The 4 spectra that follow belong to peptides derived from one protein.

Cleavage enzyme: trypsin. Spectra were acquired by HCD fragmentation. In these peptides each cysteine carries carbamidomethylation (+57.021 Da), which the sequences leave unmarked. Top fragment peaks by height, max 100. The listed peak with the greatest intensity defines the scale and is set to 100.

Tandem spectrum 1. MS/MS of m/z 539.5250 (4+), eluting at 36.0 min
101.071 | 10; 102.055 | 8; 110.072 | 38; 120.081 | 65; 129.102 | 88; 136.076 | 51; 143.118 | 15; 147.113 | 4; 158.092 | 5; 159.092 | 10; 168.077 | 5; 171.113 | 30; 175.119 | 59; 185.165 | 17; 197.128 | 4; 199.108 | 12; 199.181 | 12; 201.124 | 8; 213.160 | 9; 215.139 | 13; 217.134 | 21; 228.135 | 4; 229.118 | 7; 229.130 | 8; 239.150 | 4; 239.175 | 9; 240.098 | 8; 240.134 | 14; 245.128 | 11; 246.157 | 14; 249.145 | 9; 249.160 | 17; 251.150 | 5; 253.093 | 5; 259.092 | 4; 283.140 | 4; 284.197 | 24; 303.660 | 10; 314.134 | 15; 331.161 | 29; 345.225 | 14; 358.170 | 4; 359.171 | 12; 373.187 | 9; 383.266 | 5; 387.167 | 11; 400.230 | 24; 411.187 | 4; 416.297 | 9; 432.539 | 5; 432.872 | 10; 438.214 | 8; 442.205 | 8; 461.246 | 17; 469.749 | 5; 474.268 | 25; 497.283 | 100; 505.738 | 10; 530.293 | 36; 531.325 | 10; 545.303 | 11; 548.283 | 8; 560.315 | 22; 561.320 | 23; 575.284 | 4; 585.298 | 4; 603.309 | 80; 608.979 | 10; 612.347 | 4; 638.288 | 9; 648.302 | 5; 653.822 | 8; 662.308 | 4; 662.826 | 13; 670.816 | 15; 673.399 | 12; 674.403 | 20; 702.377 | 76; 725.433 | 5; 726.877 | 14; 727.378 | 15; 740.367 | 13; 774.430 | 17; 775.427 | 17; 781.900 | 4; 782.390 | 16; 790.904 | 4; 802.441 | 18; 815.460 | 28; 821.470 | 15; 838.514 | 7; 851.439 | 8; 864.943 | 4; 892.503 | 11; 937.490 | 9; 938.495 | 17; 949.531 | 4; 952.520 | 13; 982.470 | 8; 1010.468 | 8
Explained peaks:
175.12	y1
246.16	y2
345.23	y3
474.27	y4
603.31	y5
702.38	y6
815.46	y7
952.52	y8
662.83	y11²⁺
726.88	y12²⁺
790.90	y13²⁺
608.98	y15³⁺
331.16	b3
575.28	b5
670.82	b11²⁺
158.09	y1-NH3
229.13	y2-NH3
585.30	y5-H2O
653.82	y11-H2O²⁺
781.90	y13-H2O²⁺
782.39	y13-NH3²⁺
199.11	b2-NH3
314.13	b3-NH3
411.19	b4-NH3
662.31	b11-NH3²⁺
982.47	b17-NH3²⁺
373.19	internal PFQ
101.07	imm Q
102.06	imm E
110.07	imm H
120.08	imm F
727.38	y12²⁺ M+1
ID: KSDPFQKEQDHLVEEVAR (firm)
Probably mixed in: VALVYGQM[Oxidation]NEPPGAR (3+, m/z 539.94): b2 171.11, b3 284.20, b4 383.27, y4 400.23, y5 497.28, y7 740.37

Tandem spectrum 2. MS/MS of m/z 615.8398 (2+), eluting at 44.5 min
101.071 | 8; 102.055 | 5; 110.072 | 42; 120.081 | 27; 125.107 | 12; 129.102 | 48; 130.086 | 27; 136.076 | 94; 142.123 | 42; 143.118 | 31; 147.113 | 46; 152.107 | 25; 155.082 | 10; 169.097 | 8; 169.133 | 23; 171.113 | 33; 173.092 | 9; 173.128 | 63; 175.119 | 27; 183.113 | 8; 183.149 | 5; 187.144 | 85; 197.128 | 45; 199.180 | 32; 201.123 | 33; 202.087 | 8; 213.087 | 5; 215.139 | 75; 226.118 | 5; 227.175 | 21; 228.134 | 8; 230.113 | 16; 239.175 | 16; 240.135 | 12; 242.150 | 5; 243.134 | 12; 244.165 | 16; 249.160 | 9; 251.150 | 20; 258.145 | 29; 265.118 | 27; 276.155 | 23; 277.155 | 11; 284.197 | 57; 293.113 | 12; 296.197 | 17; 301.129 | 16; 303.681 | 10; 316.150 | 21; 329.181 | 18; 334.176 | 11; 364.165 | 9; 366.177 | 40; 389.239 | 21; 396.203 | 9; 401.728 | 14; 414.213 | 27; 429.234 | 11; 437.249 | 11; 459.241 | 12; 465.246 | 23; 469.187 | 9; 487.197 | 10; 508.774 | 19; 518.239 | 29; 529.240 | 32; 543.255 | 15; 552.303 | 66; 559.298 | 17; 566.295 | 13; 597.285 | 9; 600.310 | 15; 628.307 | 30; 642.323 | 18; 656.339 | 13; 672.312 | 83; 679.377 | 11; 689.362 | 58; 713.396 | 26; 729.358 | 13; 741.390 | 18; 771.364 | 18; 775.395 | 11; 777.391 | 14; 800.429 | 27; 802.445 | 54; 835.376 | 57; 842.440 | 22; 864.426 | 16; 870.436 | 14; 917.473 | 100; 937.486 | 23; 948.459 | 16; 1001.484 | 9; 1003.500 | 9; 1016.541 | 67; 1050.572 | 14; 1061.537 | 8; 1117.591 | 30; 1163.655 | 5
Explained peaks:
147.11	y1
276.16	y2
389.24	y3
552.30	y4
689.36	y5
802.45	y6
401.73	y6²⁺
917.47	y7
459.24	y7²⁺
1016.54	y8
508.77	y8²⁺
1117.59	y9
559.30	y9²⁺
215.14	b2
429.23	b4
679.38	b6
842.44	b7
129.10	y1-H2O
130.09	y1-NH3
258.15	y2-H2O
197.13	b2-H2O
296.20	b3-H2O
187.14	a2
316.15	internal TVD
366.18	internal DLH
414.21	internal LHY
465.25	internal VDLH
529.24	internal DLHY
543.26	internal HYLE
102.06	imm E
110.07	imm H
136.08	imm Y
ID: LTVDLHYLEK (firm)
Probably mixed in: GILLYGPPGCGK (2+, m/z 616.33): b2 171.11, b3 284.20, y3 364.17, y5 518.24, y7 672.31, y8 835.38, y9 948.46

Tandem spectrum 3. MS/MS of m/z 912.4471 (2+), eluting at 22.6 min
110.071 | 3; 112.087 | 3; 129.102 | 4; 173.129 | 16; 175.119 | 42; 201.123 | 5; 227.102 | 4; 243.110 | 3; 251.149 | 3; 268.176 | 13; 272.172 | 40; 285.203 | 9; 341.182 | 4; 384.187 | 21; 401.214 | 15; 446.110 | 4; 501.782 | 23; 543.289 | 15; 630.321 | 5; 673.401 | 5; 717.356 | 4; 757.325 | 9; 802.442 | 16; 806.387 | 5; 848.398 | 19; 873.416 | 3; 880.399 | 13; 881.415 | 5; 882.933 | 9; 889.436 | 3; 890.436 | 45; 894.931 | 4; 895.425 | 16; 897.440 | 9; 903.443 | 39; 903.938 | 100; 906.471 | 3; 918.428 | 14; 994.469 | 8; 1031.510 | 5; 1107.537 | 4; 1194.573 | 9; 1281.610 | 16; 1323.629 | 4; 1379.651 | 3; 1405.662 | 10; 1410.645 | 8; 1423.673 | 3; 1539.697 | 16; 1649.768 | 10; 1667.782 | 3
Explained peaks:
175.12	y1
401.21	y3
717.36	y6
918.43	y8
1031.51	y9
1281.61	y11
1410.65	y12
1539.70	y13
848.40	y14²⁺
285.20	b2
543.29	b4
630.32	b5
906.47	b7
1107.54	b9
1194.57	b10
1423.67	b12
1649.77	b14
384.19	y3-NH3
268.18	b2-NH3
889.44	b7-NH3
1405.66	b12-H2O
903.44	precursor-H2O²⁺
903.94	precursor-NH3²⁺
173.13	internal LS-CO
201.12	internal LS
227.10	internal PE
112.09	imm R-NH3
ID: KREESYLSNSQTPER (firm)

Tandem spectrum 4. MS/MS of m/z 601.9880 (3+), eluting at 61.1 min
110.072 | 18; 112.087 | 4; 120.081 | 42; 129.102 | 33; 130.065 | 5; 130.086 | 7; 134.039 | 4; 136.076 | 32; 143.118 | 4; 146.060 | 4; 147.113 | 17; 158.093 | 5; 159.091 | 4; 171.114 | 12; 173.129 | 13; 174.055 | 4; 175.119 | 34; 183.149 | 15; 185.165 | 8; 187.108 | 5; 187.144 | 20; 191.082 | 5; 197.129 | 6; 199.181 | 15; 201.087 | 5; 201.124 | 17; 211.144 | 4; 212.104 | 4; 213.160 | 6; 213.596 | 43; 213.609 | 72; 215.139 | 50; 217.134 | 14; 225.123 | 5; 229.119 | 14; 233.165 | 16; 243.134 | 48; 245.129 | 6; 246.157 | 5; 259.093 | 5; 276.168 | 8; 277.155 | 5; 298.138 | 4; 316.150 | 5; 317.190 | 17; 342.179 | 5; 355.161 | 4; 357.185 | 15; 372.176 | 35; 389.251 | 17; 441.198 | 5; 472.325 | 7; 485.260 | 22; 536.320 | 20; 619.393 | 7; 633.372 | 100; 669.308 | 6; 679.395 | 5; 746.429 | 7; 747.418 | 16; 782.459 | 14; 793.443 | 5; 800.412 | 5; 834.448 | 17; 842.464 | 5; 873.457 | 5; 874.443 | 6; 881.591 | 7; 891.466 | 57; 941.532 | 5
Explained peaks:
175.12	y1
276.17	y2
389.25	y3
536.32	y4
633.37	y5
317.19	y5²⁺
747.42	y6
834.45	y7
891.47	y8
243.13	b2
372.18	b3
485.26	b4
800.41	b7
158.09	y1-NH3
873.46	y8-H2O
874.44	y8-NH3
225.12	b2-H2O
215.14	a2
143.12	internal LG-CO
171.11	internal LG
173.13	internal SL-CO
201.12	internal SL
212.10	internal NP
217.13	internal PF-CO
229.12	internal ID
245.13	internal PF
259.09	internal EE
298.14	internal IDS-H2O
316.15	internal IDS
112.09	imm R-NH3
120.08	imm F
ID: LEELIDSLGSNPFLTR (firm)

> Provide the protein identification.
HAUS augmin-like complex subunit 6 (HAUS6, Q7Z4H7, Homo sapiens).

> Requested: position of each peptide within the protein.
LTVDLHYLEK (330-339), KSDPFQKEQDHLVEEVAR (529-546), LEELIDSLGSNPFLTR (563-578), KREESYLSNSQTPER (847-861).

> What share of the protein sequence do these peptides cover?
The sequence coverage is 59 of 955 residues, equal to 6%.